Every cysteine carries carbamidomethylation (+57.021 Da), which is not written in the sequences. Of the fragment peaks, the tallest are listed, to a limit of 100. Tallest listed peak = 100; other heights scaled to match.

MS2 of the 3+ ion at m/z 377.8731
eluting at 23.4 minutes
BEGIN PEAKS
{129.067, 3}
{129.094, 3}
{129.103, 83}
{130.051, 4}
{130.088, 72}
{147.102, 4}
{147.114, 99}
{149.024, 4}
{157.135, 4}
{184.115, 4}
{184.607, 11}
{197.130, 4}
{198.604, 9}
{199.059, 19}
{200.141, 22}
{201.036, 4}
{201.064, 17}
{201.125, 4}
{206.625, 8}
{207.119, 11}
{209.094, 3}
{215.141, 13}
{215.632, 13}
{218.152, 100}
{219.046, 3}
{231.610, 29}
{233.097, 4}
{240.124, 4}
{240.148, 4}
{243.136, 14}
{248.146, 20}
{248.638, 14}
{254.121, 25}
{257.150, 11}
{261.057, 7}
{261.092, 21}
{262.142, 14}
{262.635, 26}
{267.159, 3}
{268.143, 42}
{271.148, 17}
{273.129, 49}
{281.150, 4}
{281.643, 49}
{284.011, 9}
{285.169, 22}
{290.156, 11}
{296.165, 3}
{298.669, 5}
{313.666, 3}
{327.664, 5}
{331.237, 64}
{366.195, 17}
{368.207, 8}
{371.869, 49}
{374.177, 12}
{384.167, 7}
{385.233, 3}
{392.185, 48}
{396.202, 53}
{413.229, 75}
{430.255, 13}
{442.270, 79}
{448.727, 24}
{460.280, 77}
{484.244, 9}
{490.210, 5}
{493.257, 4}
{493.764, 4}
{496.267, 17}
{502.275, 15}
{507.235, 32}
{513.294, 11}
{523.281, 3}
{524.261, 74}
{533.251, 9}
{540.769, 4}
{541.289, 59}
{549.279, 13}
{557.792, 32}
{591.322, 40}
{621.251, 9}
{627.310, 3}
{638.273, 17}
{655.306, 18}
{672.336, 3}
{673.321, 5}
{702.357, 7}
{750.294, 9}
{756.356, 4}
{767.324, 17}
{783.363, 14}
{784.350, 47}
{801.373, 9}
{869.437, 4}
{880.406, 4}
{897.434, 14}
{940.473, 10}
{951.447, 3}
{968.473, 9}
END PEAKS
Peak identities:
m/z 147.114: y1
m/z 218.152: y2
m/z 331.237: y3
m/z 460.280: y4
m/z 591.322: y5
m/z 296.165: y5++
m/z 502.275: y8++
m/z 285.169: b2
m/z 413.229: b3
m/z 207.119: b3++
m/z 541.289: b4
m/z 271.148: b4++
m/z 672.336: b5
m/z 801.373: b6
m/z 493.257: b8++
m/z 129.103: y1-H2O
m/z 130.088: y1-NH3
m/z 200.141: y2-H2O
m/z 201.125: y2-NH3
m/z 442.270: y4-H2O
m/z 702.357: y6-NH3
m/z 493.764: y8-NH3++
m/z 267.159: b2-H2O
m/z 268.143: b2-NH3
m/z 396.202: b3-NH3
m/z 198.604: b3-NH3++
m/z 523.281: b4-H2O
m/z 524.261: b4-NH3
m/z 262.142: b4-H2O++
m/z 262.635: b4-NH3++
m/z 655.306: b5-NH3
m/z 327.664: b5-H2O++
m/z 783.363: b6-H2O
m/z 784.350: b6-NH3
m/z 392.185: b6-H2O++
m/z 897.434: b7-NH3
m/z 448.727: b7-H2O++
m/z 968.473: b8-NH3
m/z 484.244: b8-H2O++
m/z 385.233: a3
m/z 513.294: a4
m/z 371.869: parent-H2O+++
m/z 215.141: int. EL-CO
m/z 233.097: int. ME-CO
m/z 243.136: int. EL
m/z 261.092: int. ME
m/z 374.177: int. MEL
Possible sequences:
1. QRQQMELAK	99%
Mods: none | Formula: C46H82N16O15S | Calculated mass: 1130.5866 Da | Intensity explained: 70% | Source protein: Transcription factor SOX-5 (SOX5, P35711) | Protein positions: 234-242 | Taxon: Homo sapiens | Stretches of unproven order: none

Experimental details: The sample is from Homo sapiens. Protein cleavage by trypsin. The experiment used HCD for fragmentation.